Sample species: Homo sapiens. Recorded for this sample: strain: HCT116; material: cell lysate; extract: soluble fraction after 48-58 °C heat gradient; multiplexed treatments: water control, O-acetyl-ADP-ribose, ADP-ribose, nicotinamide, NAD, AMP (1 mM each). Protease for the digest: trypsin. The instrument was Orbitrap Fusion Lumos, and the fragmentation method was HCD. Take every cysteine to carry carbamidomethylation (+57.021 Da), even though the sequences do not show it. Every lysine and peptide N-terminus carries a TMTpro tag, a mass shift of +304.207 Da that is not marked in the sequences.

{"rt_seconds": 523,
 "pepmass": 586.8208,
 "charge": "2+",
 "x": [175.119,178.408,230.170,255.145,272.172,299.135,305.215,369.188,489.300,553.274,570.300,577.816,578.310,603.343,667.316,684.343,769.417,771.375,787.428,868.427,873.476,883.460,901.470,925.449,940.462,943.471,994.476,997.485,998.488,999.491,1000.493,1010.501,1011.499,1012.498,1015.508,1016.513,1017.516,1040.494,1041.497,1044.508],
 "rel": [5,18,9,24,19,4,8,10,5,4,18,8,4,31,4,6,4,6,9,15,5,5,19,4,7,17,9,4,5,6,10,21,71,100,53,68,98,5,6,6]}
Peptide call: PSNPSNPR - very strong
Elemental formula: C43[13C]7H82N14[15N]2O16 | Error: +0.0 ppm | Cleavages seen: 6 of 7 | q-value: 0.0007 | From protein: Peptidyl-prolyl cis-trans isomerase D (PPID, Q08752) | Protein positions: 10-17 | Organism: Homo sapiens | Observed mass: 1171.627 Da
Peaks accounted for:
603.343 b3
255.145 y2-17
901.470 b6
272.172 y2
570.300 y5
369.188 y3-17
787.428 b5
577.816 precursor-18^2
305.215 whole tag
684.343 y6
771.375 y7
873.476 a6
489.300 b2
883.460 b6-18
175.119 y1
578.310 precursor-17^2
667.316 y6-17
553.274 y5-17
769.417 b5-18
299.135 int SNP